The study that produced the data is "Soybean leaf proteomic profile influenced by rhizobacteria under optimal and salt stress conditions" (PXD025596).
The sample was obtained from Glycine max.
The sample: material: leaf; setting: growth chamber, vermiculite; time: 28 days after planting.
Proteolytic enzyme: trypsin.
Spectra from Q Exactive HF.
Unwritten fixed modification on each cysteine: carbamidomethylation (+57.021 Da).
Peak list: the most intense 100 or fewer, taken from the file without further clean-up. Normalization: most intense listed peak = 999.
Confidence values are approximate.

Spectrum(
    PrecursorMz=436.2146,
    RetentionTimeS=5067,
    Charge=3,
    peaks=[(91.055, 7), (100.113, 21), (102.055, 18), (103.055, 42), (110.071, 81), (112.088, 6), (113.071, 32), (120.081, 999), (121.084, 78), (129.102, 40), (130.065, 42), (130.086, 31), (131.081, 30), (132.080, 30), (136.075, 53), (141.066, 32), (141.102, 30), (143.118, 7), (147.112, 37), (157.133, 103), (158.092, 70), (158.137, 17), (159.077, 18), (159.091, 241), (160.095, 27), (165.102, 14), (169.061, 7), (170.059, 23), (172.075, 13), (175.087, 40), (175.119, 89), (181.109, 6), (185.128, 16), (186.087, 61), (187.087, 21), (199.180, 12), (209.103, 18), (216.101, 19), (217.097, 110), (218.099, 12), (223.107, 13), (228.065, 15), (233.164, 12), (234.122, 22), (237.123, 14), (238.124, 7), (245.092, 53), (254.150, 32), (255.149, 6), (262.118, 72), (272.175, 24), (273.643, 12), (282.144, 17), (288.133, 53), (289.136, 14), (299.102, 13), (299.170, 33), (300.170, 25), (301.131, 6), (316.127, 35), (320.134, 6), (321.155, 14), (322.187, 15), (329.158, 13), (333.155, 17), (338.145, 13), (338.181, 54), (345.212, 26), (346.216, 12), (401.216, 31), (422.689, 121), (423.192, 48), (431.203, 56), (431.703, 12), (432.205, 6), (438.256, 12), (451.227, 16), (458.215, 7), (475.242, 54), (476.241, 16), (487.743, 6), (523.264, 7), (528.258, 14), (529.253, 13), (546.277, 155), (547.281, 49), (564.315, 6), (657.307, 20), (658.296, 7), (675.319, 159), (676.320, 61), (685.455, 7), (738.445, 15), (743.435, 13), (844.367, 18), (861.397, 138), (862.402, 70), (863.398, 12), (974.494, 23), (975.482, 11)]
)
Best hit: FNALWEAHYR 99%
PTMs: none
Chemical formula: C62H83N17O15
Mass error: -2.7 ppm
Bond coverage: 8 of 9
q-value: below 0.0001
Peak assignments: imm(E) = 102.06 | imm(H) = 110.07 | imm(R-NH3) = 112.09 | imm(F) = 120.08 | imm(F)+i = 121.08 | imm(Y) = 136.08 | int(AL-CO) = 157.13 | y(1)-NH3 = 158.09 | int(AL-CO)+i = 158.14 | imm(W) = 159.09 | imm(W)+i = 160.10 | y(1) = 175.12 | int(AH-CO) = 181.11 | int(AL) = 185.13 | int(NA) = 186.09 | int(AH) = 209.10 | a(2) = 234.12 | b(2)-NH3 = 245.09 | b(2) = 262.12 | int(LW-CO) = 272.18 | y(4)^2 = 273.64 | int(NAL) = 299.17 | int(LW) = 300.17 | int(HY) = 301.13 | b(3)-NH3 = 316.13 | int(EAH-H2O) = 320.13 | y(2)-NH3 = 321.16 | y(5)-H2O^2 = 329.16 | b(3) = 333.16 | int(EAH) = 338.15 | y(2) = 338.18 | y(6)-NH3^2 = 422.69 | y(6)-NH3^2+i = 423.19 | y(6)^2 = 431.20 | y(6)^2+i = 431.70 | y(6)^2+2i = 432.21 | y(3)-NH3 = 458.22 | y(3) = 475.24 | y(3)+i = 476.24 | y(7)^2 = 487.74 | y(8)^2 = 523.26 | y(4)-NH3 = 529.25 | y(4) = 546.28 | y(4)+i = 547.28 | y(5)-H2O = 657.31 | y(5)-NH3 = 658.30 | y(5) = 675.32 | y(5)+i = 676.32 | y(6)-NH3 = 844.37 | y(6) = 861.40 | y(6)+i = 862.40